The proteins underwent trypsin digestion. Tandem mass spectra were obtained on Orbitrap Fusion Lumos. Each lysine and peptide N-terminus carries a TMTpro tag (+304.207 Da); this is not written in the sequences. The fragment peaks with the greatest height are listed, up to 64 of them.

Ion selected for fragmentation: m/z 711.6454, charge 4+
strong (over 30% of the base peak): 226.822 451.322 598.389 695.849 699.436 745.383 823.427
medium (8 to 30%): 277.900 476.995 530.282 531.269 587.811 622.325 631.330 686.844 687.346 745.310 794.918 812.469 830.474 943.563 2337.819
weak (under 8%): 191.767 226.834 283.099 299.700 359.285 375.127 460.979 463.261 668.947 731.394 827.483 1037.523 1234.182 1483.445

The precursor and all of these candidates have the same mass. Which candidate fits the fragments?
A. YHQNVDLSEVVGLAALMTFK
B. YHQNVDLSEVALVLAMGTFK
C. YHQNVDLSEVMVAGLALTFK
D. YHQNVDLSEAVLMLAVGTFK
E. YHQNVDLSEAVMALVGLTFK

Best fit: A

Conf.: 99%
Labelled peaks: 451.322 is y1, 598.389 is y2, 299.700 is y2++, 699.436 is y3, 830.474 is y4, 943.563 is y5, 531.269 is b6++, 587.811 is b7++, 631.330 is b8++, 695.849 is b9++, 745.383 is b10++, 794.918 is b11++, 823.427 is b12++, 812.469 is y4-H2O, 622.325 is b8-H2O++, 686.844 is b9-H2O++, 687.346 is b9-H2O++ 13C